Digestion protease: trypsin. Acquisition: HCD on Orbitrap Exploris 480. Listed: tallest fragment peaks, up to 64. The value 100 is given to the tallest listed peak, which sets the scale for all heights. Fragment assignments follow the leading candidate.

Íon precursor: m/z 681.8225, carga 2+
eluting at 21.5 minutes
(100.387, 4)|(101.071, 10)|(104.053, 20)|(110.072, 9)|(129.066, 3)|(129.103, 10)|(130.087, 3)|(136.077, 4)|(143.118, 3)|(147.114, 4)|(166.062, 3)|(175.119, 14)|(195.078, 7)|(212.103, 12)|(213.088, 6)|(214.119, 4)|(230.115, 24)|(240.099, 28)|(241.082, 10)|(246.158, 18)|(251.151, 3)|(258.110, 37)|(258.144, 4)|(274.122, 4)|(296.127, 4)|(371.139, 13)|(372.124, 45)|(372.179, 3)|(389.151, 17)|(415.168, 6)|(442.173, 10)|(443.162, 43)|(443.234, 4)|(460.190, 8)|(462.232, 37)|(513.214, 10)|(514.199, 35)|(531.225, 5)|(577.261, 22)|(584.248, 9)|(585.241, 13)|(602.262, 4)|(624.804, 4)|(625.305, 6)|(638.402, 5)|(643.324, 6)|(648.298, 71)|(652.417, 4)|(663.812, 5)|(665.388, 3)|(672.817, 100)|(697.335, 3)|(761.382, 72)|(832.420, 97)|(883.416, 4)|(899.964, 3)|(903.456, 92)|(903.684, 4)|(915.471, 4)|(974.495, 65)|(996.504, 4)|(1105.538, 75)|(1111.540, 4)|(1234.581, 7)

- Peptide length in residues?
  Its length is 13 residues.

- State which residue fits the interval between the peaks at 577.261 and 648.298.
  The spacing of 71.037 matches alanine (A), whose residue mass is 71.037.

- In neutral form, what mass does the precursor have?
  Neutral mass = 2 × (m/z − 1.00728) = 1361.630 Da.

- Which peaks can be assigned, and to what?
  175.119 → y1+
246.158 → y2+
462.232 → y4+
577.261 → y5+
648.298 → y6+
761.382 → y7+
832.420 → y8+
903.456 → y9+
974.495 → y10+
1105.538 → y11+
1234.581 → y12+
258.110 → b2+
389.151 → b3+
460.190 → b4+
531.225 → b5+
602.262 → b6+
240.099 → b2-H2O+
241.082 → b2-NH3+
371.139 → b3-H2O+
372.124 → b3-NH3+
442.173 → b4-H2O+
443.162 → b4-NH3+
513.214 → b5-H2O+
514.199 → b5-NH3+
584.248 → b6-H2O+
585.241 → b6-NH3+
697.335 → b7-H2O+
101.071 → a1+
230.115 → a2+
672.817 → precursor-H2O++
214.119 → int(AAA)
274.122 → int(MAA)
104.053 → immonium M

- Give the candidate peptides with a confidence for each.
  QEMAAALADSEAR
Reliability: 0.99

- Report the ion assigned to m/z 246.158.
  At m/z 246.158: y2+, corresponding to the last 2 residues (AR), charge 1+.